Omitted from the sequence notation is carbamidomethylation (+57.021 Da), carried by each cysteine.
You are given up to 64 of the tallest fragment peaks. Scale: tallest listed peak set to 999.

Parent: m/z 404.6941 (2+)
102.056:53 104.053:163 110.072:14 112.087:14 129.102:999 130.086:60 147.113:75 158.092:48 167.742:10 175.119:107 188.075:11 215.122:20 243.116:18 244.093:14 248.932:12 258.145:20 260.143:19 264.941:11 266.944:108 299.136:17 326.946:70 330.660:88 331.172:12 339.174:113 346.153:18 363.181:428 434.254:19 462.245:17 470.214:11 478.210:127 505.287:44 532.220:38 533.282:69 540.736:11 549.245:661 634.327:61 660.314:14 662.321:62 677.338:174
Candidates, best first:
* MKADGMR (confidence 99%)
PTMs: none; Molecular formula: C31H57N11O10S2; Theoretical neutral mass: 807.3731 Da; Precursor mass error: +0.6 ppm; Taxon: Homo sapiens
What each peak is: 549.245 (y5); 363.181 (y3); 677.338 (y6); 104.053 (imm. M); 478.210 (y4); 339.174 (y6++); 175.119 (y1); 330.660 (y6-NH3++); 158.092 (y1-NH3); 532.220 (y5-NH3); 260.143 (b2); 346.153 (y3-NH3); 243.116 (b2-NH3); 244.093 (internal-ADG); 660.314 (y6-NH3); 112.087 (imm. R-NH3)

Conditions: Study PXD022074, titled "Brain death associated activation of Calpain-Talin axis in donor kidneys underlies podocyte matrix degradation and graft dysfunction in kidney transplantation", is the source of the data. In terms of species, the sample is from Homo sapiens. Recorded for this sample: run type: fraction series; material: kidney cortex biopsy, pooled; fraction: gel slice 03. Protease for the digest: trypsin. MS/MS acquired on Q Exactive HF.